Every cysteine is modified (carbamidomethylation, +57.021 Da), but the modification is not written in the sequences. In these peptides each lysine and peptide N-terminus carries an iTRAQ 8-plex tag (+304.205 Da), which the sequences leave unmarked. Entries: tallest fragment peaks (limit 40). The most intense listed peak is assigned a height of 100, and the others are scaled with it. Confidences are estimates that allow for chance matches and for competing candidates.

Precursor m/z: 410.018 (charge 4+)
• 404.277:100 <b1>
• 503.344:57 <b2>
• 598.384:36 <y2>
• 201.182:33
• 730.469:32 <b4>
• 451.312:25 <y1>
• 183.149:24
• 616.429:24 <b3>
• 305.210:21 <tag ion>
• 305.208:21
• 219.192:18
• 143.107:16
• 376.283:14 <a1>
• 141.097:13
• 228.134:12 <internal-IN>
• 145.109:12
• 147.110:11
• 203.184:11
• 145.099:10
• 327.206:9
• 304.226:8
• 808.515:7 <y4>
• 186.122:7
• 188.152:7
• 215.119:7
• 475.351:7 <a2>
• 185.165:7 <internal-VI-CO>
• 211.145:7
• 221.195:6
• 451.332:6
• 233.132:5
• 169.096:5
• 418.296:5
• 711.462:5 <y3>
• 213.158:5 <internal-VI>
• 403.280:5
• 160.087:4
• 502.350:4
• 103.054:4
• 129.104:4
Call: VVINVPIFK 99%
Modifications: only the fixed ones; Elemental formula: C65[13C]14H133N17[15N]2O17; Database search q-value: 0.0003; Protein match: Glutamate--cysteine ligase catalytic subunit (Gclc, P97494); Protein's organism: Mus musculus

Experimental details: organism=Mus musculus. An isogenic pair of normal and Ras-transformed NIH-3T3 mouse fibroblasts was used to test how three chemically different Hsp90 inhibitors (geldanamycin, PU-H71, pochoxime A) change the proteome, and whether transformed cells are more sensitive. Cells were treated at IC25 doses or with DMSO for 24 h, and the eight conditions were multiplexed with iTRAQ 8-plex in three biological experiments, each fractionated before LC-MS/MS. Sample conditions: material: cultured fibroblast cells; time: 24 h treatment; medium: DMEM with 10% fetal bovine serum; mixed in run: normal NIH-3T3 and Ras-transformed NIH-3T3 cells treated with vehicle (DMSO), geldanamycin, PU-H71 or pochoxime A. The digesting enzyme was trypsin. Acquisition instrument: TripleTOF 5600.